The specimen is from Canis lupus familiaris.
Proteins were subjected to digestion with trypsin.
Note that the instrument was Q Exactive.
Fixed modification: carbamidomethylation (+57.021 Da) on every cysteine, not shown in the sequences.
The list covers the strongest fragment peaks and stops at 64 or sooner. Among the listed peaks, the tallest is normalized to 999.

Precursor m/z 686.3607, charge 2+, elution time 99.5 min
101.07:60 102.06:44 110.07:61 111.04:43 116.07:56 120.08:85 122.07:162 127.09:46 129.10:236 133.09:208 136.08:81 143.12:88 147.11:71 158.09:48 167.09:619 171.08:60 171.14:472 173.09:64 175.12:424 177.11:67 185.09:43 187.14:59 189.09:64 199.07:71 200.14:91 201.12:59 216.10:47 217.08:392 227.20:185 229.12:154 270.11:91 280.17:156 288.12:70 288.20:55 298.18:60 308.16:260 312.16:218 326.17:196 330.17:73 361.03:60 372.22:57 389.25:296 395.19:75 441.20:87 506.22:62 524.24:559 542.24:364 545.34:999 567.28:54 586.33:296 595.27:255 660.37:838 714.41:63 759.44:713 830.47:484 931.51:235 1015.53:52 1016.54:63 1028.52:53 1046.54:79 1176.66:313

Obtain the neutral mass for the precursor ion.
1370.707 Da, obtained as 2 × (m/z − 1.00728).

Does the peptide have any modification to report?
Yes. Modification entry: cyclisation to pyroglutamate on the N-terminus.

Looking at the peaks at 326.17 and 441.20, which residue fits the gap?
The two peaks differ by 115.03; this matches aspartate (D), residue mass 115.03.

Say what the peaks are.
175.12	y1 +R
288.20	y2 +I
389.25	y3 +T
545.34	y5 +GV
660.37	y6 +D
759.44	y7 +V
830.47	y8 +A
931.51	y9 +T
1046.54	y10 +D
326.17	b3 +(pyro)-QTL
441.20	b4 +D
542.24	b5 +T
158.09	y1-NH3
372.22	y3-NH3
1028.52	y10-H2O
308.16	b3-H2O
524.24	b5-H2O
595.27	b6-H2O
185.09	a2
298.18	a3
173.09	TA internal
189.09	DT-CO internal
199.07	DT-H2O internal
201.12	VT internal
217.08	DT internal
229.12	LD internal
270.11	DTA-H2O internal
288.12	DTA internal
312.16	TLD-H2O internal
330.17	TLD internal
101.07	immonium Q

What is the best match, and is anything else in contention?
1. (pyro)-QTLDTAVDGVTIR [near certain]

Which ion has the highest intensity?
Ion: y5. m/z: 545.34. Corresponds to the last 5 residues (GVTIR), charge 1+.

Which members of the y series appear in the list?
y1, y2, y3, y5, y6, y7, y8, y9 and y10.